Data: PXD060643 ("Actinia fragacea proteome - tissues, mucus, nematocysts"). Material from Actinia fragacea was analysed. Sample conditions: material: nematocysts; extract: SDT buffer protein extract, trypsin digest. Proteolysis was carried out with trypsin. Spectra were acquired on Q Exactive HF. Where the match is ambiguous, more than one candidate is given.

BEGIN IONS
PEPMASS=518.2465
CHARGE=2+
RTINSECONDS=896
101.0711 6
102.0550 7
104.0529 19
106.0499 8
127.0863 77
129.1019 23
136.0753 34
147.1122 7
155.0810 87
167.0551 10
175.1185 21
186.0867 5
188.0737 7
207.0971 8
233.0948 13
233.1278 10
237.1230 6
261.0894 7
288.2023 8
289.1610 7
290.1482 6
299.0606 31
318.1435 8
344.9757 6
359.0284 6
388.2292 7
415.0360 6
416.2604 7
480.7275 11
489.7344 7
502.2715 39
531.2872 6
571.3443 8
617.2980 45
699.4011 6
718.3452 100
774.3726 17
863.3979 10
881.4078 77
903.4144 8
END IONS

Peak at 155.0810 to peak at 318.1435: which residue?
The match is tyrosine (Y): gap 163.0625, residue mass 163.0633.

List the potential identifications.
GPYTDNVNR, 0.99

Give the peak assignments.
a_2 at 127.0863 | imm Y at 136.0753 | b_2 at 155.0810 | y_1 at 175.1185 | y_2 at 289.1610 | a_3 at 290.1482 | b_3 at 318.1435 | y_3 at 388.2292 | y_8-H2O²⁺ at 480.7275 | y_8²⁺ at 489.7344 | y_4 at 502.2715 | y_5 at 617.2980 | y_6 at 718.3452 | y_7-H2O at 863.3979 | y_7 at 881.4078

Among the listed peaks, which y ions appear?
y1, y2, y3, y4, y5, y6, y7 and y8.

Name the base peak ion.
m/z 718.3452 is assigned as y_6, that is, the last 6 residues (TDNVNR), charge 1+.

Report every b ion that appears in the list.
b2 and b3.

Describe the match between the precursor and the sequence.
With a calculated m/z of 518.2463, the error comes to +0.3 ppm.